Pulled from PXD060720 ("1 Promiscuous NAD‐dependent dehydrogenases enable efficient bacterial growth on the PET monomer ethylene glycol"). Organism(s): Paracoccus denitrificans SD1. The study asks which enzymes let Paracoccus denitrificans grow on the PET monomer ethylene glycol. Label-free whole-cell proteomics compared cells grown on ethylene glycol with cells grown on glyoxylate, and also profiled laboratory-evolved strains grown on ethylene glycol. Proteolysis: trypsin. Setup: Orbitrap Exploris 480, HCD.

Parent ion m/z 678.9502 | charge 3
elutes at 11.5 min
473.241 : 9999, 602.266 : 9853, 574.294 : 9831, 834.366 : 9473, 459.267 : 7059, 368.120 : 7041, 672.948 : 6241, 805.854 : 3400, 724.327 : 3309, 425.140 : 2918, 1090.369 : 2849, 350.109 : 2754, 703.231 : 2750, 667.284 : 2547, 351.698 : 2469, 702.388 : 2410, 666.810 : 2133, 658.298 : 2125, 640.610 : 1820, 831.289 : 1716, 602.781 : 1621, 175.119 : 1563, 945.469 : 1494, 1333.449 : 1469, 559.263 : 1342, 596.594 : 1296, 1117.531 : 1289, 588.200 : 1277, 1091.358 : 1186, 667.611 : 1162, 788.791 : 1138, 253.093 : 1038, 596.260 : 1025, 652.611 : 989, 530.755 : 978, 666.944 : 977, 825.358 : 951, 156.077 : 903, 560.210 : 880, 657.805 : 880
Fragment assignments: {"175.119": "y1", "253.093": "internal DH", "350.109": "b3-H2O", "351.698": "y6++", "368.120": "b3", "425.140": "b4", "459.267": "y4", "473.241": "y9++", "530.755": "y10++", "559.263": "y11++", "560.210": "a5", "574.294": "y5", "588.200": "b5", "602.266": "y17+++", "602.781": "y12++", "640.610": "y18+++", "657.805": "y13-H2O++", "658.298": "y13-NH3++", "666.810": "y13++", "672.948": "prec-H2O+++", "702.388": "y6", "703.231": "b6", "724.327": "y14++", "788.791": "b15++", "805.854": "y15++", "825.358": "y16-H2O++", "831.289": "b7", "834.366": "y16++", "945.469": "y9", "1090.369": "b10", "1117.531": "y11", "1333.449": "b13"}
Proposed sequence: DDHGYDQSGDGGEKDGINR
How sure: confident
Mods: none; Chemical formula: C80H119N27O36; Precursor mass error: -1.1 ppm; Matched intensity: 91%; Backbone bonds with an ion: 14 of 18; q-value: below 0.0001; Order not shown by the fragments: G11-E13, G16-N18